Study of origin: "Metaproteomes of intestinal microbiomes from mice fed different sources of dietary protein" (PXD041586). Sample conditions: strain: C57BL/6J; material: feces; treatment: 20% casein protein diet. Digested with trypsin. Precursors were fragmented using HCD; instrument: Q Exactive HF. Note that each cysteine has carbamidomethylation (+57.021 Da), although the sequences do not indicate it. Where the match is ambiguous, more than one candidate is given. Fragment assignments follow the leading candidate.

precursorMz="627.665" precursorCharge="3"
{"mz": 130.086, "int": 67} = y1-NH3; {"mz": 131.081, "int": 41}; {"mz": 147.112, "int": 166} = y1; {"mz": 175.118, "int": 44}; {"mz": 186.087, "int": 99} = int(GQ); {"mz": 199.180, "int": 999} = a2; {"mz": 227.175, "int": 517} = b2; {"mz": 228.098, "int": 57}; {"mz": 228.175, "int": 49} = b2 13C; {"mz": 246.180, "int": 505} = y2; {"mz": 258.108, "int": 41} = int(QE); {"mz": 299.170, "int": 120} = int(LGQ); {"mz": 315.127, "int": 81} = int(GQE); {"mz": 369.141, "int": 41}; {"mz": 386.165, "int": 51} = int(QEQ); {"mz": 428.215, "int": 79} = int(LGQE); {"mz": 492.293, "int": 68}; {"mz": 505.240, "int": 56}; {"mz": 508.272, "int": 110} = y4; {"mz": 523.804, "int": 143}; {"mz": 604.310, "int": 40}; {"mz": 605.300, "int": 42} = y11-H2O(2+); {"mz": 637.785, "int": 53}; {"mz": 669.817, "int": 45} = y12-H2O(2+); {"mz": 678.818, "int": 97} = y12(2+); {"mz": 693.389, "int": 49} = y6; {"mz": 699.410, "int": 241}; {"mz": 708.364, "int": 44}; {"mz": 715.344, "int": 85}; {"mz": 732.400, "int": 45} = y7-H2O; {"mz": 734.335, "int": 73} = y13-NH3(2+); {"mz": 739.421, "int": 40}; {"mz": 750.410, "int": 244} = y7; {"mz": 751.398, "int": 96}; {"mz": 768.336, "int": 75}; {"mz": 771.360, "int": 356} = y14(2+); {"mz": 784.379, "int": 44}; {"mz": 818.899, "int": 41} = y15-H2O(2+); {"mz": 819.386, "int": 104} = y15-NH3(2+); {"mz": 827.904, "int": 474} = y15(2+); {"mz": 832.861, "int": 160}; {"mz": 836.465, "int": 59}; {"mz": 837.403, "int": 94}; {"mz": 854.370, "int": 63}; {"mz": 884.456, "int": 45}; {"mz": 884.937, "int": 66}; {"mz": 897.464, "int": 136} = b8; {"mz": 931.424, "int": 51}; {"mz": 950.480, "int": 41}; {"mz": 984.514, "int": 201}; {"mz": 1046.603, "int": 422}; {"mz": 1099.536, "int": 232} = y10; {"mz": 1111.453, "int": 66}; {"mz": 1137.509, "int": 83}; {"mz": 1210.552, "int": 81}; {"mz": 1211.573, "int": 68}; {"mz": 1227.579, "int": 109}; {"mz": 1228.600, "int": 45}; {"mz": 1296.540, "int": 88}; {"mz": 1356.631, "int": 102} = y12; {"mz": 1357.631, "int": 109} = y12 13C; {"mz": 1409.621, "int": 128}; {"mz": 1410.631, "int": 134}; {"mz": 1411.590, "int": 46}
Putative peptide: IILGQEQDSFGGKFDVK (confident, 99%)
Mods: none | Chemical formula: C85H133N21O27 | Calculated monoisotopic mass: 1879.9680 Da | Bond coverage: 10 of 16 | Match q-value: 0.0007 | Source protein: Pentraxin family member (Mptx2, D3YYJ7) | Protein positions: 150-166 | Precursor neutral mass: 1879.973 Da | Order not fixed by the main ion series: G4-Q5, E6-Q7, S9-F10, G12-K13, F14-D15